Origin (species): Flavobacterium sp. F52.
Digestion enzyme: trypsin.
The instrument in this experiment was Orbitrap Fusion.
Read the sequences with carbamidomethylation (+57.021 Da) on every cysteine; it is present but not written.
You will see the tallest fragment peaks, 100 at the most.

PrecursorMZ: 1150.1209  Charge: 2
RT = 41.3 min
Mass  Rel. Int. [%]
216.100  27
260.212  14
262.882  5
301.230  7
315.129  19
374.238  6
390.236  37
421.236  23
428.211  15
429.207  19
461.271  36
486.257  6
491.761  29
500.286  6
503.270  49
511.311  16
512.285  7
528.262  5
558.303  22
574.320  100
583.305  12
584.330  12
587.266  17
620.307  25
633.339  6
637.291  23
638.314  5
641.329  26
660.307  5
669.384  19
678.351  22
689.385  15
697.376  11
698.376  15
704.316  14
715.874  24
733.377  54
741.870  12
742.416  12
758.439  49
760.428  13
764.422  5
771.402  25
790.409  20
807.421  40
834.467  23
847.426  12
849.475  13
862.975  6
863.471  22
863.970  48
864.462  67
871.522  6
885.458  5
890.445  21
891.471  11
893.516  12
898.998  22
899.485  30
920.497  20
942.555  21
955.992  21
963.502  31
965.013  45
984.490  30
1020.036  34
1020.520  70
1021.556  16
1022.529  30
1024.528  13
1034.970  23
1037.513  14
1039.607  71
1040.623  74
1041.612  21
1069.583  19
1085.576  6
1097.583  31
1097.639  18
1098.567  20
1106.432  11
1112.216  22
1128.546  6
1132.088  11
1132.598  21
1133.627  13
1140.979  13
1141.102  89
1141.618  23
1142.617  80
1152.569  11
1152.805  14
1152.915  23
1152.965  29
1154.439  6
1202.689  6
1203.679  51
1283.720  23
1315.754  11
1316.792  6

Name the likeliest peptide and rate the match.
  FILSGGGTGGHIYPAIAIANELK	85%
  FIISGGGTGGHIYPAIAIANEIK	15%

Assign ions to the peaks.
315.129 [ANE internal], 374.238 [b3], 428.211 [IANE internal], 461.271 [b4], 486.257 [y4-NH3], 500.286 [b5-H2O], 503.270 [y4], 574.320 [y5], 669.384 [y6-H2O], 733.377 [b8], 758.439 [y7], 771.402 [b16++], 790.409 [b9], 834.467 [y16++], 847.426 [b10], 862.975 [y17++], 863.471 [b18++], 871.522 [y8], 891.471 [y18++], 898.998 [b19++], 942.555 [y9], 955.992 [b20++], 963.502 [y20++], 984.490 [b11], 1020.036 [y21++], 1020.520 [b21++], 1039.607 [y10], 1097.583 [b12], 1141.102 [parent-H2O++], 1141.618 [parent-NH3++], 1202.689 [y11], 1315.754 [y12]

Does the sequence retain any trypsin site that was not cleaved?
It has none.

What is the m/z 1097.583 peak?
Identity of m/z 1097.583: b12 - the first 12 residues (FILSGGGTGGHI), charge 1+.

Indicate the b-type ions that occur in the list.
b3, b4, b8, b9, b10, b11, b12, b16, b18, b19, b20 and b21.